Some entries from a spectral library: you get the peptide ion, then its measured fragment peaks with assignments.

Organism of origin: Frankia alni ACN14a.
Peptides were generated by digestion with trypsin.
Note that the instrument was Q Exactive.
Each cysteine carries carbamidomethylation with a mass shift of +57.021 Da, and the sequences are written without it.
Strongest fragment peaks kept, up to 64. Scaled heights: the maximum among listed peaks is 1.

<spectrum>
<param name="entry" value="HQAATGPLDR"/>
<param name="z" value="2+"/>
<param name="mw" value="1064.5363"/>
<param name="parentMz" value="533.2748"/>
<peak_mz>929.5018 928.4781 847.3627 800.4260 729.3873 658.3552 524.2399 516.2592 515.7609 501.2668 455.7403 369.1249 355.0692 319.1504 315.2030 299.0624 297.1911 295.1032 286.1523 266.1242 249.0987 239.0952 234.1442 227.0222 225.0432 221.0848 218.1503 175.1192 169.0976 167.0558 155.0929 149.0450 147.1131 130.0863 129.1028 110.0717 101.0717 91.0579 86.0973 84.0817</peak_mz>
<height>0.05 0.13 0.04 0.38 0.03 0.10 0.04 0.09 0.06 0.06 0.06 0.05 0.03 0.04 0.46 0.38 0.04 0.15 0.04 0.25 0.12 1.00 0.03 0.05 0.58 0.27 0.10 0.34 0.04 0.45 0.22 0.19 0.12 0.04 0.15 0.55 0.03 0.06 0.06 0.05</height>
<label>"" "y(9)" "" "y(8)" "y(7)" "y(6)" "" "" "" "" "y(9)-H2O(2+)" "" "" "b(3)-H2O" "" "" "" "" "" "b(2)" "b(2)-NH3" "" "" "" "" "" "" "y(1)" "" "" "" "" "" "" "" "imm. H" "imm. Q" "" "imm. L/I" ""</label>
</spectrum>
Reliability: very high, 99%

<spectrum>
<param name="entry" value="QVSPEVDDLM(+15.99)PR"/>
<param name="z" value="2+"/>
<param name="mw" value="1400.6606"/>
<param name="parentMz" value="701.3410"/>
<peak_mz>1199.5751 1187.6565 1174.5388 1110.5454 1087.5101 1023.5171 990.4605 926.4689 871.4485 866.5228 861.4083 814.4149 797.4129 762.3460 729.4617 698.3458 692.3368 683.3196 660.3325 658.4208 647.3145 592.3492 583.3165 544.2572 538.2995 532.2914 468.2894 433.7642 326.1714 315.1659 314.1331 298.1398 297.1549 272.1728 263.1390 244.0913 235.1442 228.1342 227.1025 215.1382 211.1076 210.1234 200.1395 199.1796 199.1074 197.1288 187.1434 185.1643 185.0921 183.1496 183.1131 182.1293 175.1189 171.1117 159.0766 157.0962 155.1179 147.1125 143.1179 136.0759 130.0866 129.1023 120.0811 110.0719</peak_mz>
<height>0.09 0.08 0.51 0.60 0.64 0.52 0.19 0.08 0.08 0.26 0.34 0.21 0.20 0.49 0.25 0.26 0.32 0.08 0.29 0.11 0.09 0.08 0.10 0.44 0.19 0.28 0.15 0.08 0.08 0.30 0.18 0.22 0.35 0.33 0.28 0.10 0.37 0.60 0.50 0.08 0.11 0.27 1.00 0.08 0.24 0.09 0.09 0.21 0.19 0.08 0.57 0.35 0.70 0.08 0.10 0.19 0.08 0.20 0.09 0.58 0.08 0.86 0.09 0.35</height>
<label>"" "" "y(10)" "y(10)-CH4SO" "y(9)" "y(9)-CH4SO" "y(8)" "" "" "" "y(7)" "" "y(7)-CH4SO" "y(6)" "" "y(6)-CH4SO" "parent-H2O(2+)" "" "" "" "y(5)" "" "y(5)-CH4SO" "y(9)(2+)" "" "y(4)" "y(4)-CH4SO" "" "internal PEV" "b(3)" "internal SPE" "b(3)-NH3" "b(3)-H2O" "y(2)" "" "" "" "b(2)" "internal PE" "" "b(2)-NH3" "b(2)-H2O" "a(2)" "" "internal PE-CO" "" "" "" "internal SP" "" "" "" "y(1)" "" "" "internal SP-CO" "" "" "" "" "" "" "" ""</label>
</spectrum>
Reliability: very high, 99%